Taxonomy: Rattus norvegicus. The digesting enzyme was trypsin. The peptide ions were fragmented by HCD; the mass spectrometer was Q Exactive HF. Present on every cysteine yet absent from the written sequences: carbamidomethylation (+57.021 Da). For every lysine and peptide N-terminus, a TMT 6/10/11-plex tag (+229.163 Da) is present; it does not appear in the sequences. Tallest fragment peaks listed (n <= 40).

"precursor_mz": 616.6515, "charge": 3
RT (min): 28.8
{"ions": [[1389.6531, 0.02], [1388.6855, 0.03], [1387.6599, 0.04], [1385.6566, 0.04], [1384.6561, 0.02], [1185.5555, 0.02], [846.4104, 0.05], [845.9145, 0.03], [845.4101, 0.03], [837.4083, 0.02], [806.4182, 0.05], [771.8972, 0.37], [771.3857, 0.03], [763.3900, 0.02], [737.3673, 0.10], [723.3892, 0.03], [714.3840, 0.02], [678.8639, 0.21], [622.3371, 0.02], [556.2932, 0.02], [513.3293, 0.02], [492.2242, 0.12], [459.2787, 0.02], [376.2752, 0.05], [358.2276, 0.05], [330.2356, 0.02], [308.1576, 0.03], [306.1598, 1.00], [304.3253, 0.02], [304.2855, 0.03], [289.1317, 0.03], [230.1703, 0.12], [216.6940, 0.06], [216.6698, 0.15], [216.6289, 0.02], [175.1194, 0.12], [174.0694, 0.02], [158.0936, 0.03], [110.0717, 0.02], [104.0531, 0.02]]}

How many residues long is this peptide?
Residues: 11.

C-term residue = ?
Arginine, written R.

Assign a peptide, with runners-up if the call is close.
QTYDKFDAN[+0.9840]MR
Assignment confidence: near certain, 99%

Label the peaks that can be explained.
* 175.1194 = y1
* 306.1598 = y2
* 492.2242 = y4
* 556.2932 = y7(2+)
* 358.2276 = b1
* 459.2787 = b2
* 622.3371 = b3
* 737.3673 = b4
* 678.8639 = b7(2+)
* 714.3840 = b8(2+)
* 771.8972 = b9(2+)
* 158.0936 = y1-NH3
* 289.1317 = y2-NH3
* 763.3900 = b9-NH3(2+)
* 330.2356 = a1
* 104.0531 = immonium M
* 230.1703 = tag ion